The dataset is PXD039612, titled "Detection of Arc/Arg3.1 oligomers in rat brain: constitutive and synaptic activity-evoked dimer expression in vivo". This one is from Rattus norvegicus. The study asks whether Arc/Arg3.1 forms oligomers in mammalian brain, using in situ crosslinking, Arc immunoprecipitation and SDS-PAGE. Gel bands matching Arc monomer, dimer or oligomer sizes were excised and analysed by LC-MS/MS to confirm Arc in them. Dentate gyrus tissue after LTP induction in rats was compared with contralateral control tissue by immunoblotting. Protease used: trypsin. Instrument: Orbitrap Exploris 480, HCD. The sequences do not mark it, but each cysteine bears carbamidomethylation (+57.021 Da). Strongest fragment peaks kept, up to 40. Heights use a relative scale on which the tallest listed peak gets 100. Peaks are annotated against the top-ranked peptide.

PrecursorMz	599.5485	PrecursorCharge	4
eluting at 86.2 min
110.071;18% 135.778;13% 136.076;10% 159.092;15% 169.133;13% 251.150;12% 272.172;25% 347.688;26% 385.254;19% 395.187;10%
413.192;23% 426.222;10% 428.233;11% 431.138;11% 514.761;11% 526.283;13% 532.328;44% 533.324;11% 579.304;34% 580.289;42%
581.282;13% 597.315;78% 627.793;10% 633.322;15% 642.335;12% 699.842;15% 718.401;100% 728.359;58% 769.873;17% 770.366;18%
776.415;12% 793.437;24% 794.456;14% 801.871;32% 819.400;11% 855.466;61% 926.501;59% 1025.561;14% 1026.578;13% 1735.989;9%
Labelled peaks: {"272.17": "y2 +PR", "385.25": "y3 +L", "532.33": "y4 +F", "718.40": "y5 +W", "855.47": "y6 +H", "428.23": "y6²⁺", "926.50": "y7 +A", "1025.56": "y8 +V", "642.34": "y10²⁺ +EE", "699.84": "y11²⁺ +D", "728.36": "y12²⁺ +G", "801.87": "y13²⁺ +M(ox)", "413.19": "b3 +QFH", "526.28": "b4 +L", "597.32": "b5 +A", "347.69": "b6²⁺ +P", "793.44": "b7 +V", "633.32": "y10-H2O²⁺", "769.87": "y13-CH4SO²⁺", "395.19": "b3-H2O", "579.30": "b5-H2O", "580.29": "b5-NH3", "776.42": "b7-NH3", "251.15": "HL internal", "431.14": "GDEE internal", "110.07": "imm(H)", "159.09": "imm(W)"}
Call: QFHLAPVM(ox)GDEEVAHWFLPR (99%)
Bond coverage: 15 of 19
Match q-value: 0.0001
Protein: Glycylpeptide N-tetradecanoyltransferase (Nmt2, A0A8I5ZLL5)
Taxon: Rattus norvegicus
Precursor neutral mass: 2394.165 Da
Residues whose order the peaks leave open: Q1-H3, P19-R20